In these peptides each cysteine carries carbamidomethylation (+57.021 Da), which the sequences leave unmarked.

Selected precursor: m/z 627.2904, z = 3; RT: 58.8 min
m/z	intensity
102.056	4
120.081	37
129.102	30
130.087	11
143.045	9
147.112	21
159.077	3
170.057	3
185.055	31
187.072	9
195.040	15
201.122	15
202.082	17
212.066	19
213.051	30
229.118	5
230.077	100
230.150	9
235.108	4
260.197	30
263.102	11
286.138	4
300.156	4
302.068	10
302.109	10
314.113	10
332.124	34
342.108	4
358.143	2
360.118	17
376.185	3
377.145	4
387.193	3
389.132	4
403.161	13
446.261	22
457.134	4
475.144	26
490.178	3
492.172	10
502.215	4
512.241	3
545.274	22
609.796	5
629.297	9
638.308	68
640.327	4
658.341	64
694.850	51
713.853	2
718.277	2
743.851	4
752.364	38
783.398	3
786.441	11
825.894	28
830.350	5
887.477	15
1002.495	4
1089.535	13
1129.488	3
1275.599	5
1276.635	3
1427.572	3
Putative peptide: DNFDLGESDTKPDGELK - 99%
Modified residues: none; Theoretical neutral mass: 1878.8483 Da; Intensity explained: 82%; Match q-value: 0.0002
Assignments:
102.056	4	Imm-E
120.081	37	Imm-F
129.102	30	y1-H2O
130.087	11	y1-NH3
143.045	9	none
147.112	21	y1
159.077	3	internal GE-CO
170.057	3	none
185.055	31	none
187.072	9	internal GE
195.040	15	none
201.122	15	internal DL-CO
202.082	17	a2
212.066	19	b2-H2O
213.051	30	b2-NH3
229.118	5	internal DL
230.077	100	b2
230.150	9	internal TK
235.108	4	internal FD-CO
260.197	30	y2
263.102	11	internal FD
286.138	4	internal DLG
300.156	4	internal LGE
302.068	10	none
302.109	10	none
314.113	10	none
332.124	34	none
342.108	4	none
358.143	2	none
360.118	17	b3-NH3
376.185	3	internal FDL
377.145	4	b3
387.193	3	none
389.132	4	internal GESD
403.161	13	none
446.261	22	y4
457.134	4	none
475.144	26	b4-NH3
490.178	3	none
492.172	10	b4
502.215	4	none
512.241	3	none
545.274	22	y10 2+
609.796	5	y11 2+
629.297	9	y12-H2O 2+
638.308	68	y12 2+
640.327	4	y6-H2O
658.341	64	y6
694.850	51	y13 2+
713.853	2	none
718.277	2	none
743.851	4	y14-NH3 2+
752.364	38	y14 2+
783.398	3	none
786.441	11	y7
825.894	28	y15 2+
830.350	5	none
887.477	15	y8
1002.495	4	y9
1089.535	13	y10
1129.488	3	none
1275.599	5	y12
1276.635	3	none
1427.572	3	none

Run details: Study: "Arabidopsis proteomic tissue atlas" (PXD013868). Organism(s): Arabidopsis thaliana. Proteins were cut into peptides with trypsin. MS/MS on Q Exactive HF, fragmentation by HCD.